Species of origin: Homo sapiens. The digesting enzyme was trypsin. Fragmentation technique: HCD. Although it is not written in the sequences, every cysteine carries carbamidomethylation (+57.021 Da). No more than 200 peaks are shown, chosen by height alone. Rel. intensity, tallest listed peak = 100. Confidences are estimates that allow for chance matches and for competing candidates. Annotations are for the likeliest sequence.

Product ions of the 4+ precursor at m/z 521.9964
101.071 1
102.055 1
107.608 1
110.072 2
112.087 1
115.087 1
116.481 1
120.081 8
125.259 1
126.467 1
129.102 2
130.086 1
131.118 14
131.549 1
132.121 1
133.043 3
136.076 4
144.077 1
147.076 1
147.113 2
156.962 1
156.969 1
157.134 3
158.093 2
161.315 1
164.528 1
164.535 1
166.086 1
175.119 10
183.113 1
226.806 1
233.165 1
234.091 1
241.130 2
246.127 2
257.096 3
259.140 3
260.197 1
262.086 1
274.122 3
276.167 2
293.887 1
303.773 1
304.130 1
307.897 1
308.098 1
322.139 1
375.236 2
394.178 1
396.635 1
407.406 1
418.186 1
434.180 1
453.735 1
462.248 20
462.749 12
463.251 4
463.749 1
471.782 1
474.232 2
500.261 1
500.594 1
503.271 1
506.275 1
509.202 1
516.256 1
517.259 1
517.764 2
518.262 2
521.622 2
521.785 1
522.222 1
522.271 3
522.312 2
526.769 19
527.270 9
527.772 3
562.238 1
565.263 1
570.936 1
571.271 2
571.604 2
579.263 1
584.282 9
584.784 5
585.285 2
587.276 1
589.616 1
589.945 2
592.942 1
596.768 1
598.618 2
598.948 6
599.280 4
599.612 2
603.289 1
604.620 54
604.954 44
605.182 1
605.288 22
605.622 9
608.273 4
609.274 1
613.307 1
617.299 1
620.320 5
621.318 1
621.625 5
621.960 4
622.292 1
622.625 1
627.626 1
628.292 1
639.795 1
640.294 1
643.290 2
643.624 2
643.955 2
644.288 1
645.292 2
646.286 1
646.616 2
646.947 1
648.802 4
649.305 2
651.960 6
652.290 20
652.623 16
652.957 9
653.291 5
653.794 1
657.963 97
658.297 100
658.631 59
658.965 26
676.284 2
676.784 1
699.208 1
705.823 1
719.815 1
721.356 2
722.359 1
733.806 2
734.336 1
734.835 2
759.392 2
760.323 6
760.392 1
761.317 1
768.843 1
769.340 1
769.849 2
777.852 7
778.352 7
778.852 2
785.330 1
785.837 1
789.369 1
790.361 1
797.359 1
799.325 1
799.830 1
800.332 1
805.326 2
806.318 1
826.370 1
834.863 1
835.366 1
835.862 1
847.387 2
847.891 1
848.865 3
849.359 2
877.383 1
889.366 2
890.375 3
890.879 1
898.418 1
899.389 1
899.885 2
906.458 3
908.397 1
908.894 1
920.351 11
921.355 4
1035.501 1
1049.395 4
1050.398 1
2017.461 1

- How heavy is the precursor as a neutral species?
  The m/z less the proton mass (1.00728), all multiplied by 4, is 2083.956 Da.

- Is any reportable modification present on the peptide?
  No.

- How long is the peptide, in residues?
  17 residues.

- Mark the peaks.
  * 175.119 = y1 +R
* 276.167 = y2 +T
* 375.236 = y3 +V
* 506.275 = y4 +M
* 620.320 = y5 +N
* 462.248 = y7²⁺ +FR
* 526.769 = y8²⁺ +E
* 584.282 = y9²⁺ +D
* 648.802 = y10²⁺ +E
* 705.823 = y11²⁺ +N
* 734.336 = y12²⁺ +G
* 777.852 = y13²⁺ +S
* 570.936 = y14³⁺ +R
* 604.620 = y15³⁺ +T
* 657.963 = y16³⁺ +C
* 274.122 = b2 +LC
* 789.369 = b7
* 158.093 = y1-NH3
* 259.140 = y2-NH3
* 603.289 = y5-NH3
* 759.392 = y6-NH3
* 906.458 = y7-NH3
* 453.735 = y7-NH3²⁺
* 1035.501 = y8-NH3
* 517.764 = y8-H2O²⁺
* 639.795 = y10-H2O²⁺
* 640.294 = y10-NH3²⁺
* 768.843 = y13-H2O²⁺
* 769.340 = y13-NH3²⁺
* 847.387 = y14-NH3²⁺
* 246.127 = a2
* 234.091 = int. CT-CO
* 262.086 = int. CT
* 418.186 = int. CTR
* 102.055 = immonium E
* 112.087 = immonium R-NH3
* 120.081 = immonium F
* 133.043 = immonium C(cam)
* 462.749 = y7²⁺+i
* 463.251 = y7²⁺+2i
* 463.749 = y7²⁺+3i
* 518.262 = y8-H2O²⁺+i
* 527.270 = y8²⁺+i
* 527.772 = y8²⁺+2i
* 571.271 = y14³⁺+i
* 571.604 = y14³⁺+2i
* 584.784 = y9²⁺+i
* 585.285 = y9²⁺+2i
* 604.954 = y15³⁺+i
* 605.288 = y15³⁺+2i
* 605.622 = y15³⁺+3i
* 621.318 = y5+i
* 649.305 = y10²⁺+i
* 658.297 = y16³⁺+i
* 658.631 = y16³⁺+2i
* 658.965 = y16³⁺+3i
* 760.392 = y6-NH3+i
* 769.849 = y13-NH3²⁺+i
* 778.352 = y13²⁺+i
* 778.852 = y13²⁺+2i
* 847.891 = y14-NH3²⁺+i

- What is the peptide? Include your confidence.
  LCTRSGNEDEFRNMVTR
Est. probability: 99%

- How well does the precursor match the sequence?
  The error is +1.8 ppm relative to the theoretical m/z of 521.9955.

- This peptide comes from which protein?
  Pancreatic alpha-amylase (AMY2A, P04746), residues 84 to 100; number of other genes with the same peptide: 4.